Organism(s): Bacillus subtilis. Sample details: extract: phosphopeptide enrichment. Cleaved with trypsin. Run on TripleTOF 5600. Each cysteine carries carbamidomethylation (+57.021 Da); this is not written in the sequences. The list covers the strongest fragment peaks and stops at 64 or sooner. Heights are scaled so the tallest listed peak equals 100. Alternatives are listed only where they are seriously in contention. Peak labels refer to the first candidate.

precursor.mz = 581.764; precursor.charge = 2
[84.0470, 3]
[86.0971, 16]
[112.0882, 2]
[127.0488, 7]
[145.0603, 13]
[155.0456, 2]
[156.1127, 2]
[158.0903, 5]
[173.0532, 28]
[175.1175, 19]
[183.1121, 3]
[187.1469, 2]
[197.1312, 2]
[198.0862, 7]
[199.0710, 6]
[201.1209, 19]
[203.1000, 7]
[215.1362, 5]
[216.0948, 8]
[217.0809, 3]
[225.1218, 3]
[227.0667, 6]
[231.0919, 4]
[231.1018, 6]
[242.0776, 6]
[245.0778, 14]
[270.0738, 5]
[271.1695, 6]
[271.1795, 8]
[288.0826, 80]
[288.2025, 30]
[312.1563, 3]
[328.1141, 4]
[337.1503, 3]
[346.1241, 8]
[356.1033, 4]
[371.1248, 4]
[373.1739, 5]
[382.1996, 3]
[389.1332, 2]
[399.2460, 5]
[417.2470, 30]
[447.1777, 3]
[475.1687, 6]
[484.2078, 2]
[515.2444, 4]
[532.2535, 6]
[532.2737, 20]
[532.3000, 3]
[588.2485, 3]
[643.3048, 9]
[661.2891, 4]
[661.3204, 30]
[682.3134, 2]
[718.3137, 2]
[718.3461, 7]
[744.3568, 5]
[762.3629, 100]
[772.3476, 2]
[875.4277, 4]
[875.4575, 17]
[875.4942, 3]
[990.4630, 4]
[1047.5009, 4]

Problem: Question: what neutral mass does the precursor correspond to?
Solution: Evaluating 2 × (m/z − 1.00728) gives 1161.513 Da.

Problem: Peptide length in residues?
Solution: Number of residues: 10.

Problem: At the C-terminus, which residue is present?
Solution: R = arginine.

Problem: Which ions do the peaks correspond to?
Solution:
L/I immonium: 86.0971
R-NH3 immonium: 112.0882
a2: 145.0603
b2-H2O: 155.0456
y1-NH3: 158.0903
b2: 173.0532
y1: 175.1175
int ED-CO: 217.0809
int ED-H2O: 227.0667
int ED: 245.0778
b3-H2O: 270.0738
y2-NH3: 271.1795
b3: 288.0826
y2: 288.2025
int TED-H2O: 328.1141
int TED: 346.1241
y6-NH3(2+): 373.1739
y3: 417.2470
int TEDE: 475.1687
b5-H2O: 484.2078
y4-NH3: 515.2444
y4: 532.2737
y5-H2O: 643.3048
y5: 661.3204
y6-H2O: 744.3568
y6: 762.3629
y7: 875.4575
y8: 990.4630
y9: 1047.5009

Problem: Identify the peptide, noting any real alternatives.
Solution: N[+0.9840]GDITEDELR
Posterior probability: 99%